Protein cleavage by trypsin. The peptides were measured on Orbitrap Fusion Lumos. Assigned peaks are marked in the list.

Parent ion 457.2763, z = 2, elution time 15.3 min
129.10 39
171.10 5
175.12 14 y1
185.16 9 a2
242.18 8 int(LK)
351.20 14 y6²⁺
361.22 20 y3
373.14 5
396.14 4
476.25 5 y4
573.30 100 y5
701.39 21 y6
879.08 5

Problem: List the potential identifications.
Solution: VLKPDSVR
Certainty: very strong, 99%

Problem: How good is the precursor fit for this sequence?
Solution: Compared with the calculated m/z (457.2769), the error amounts to -1.3 ppm.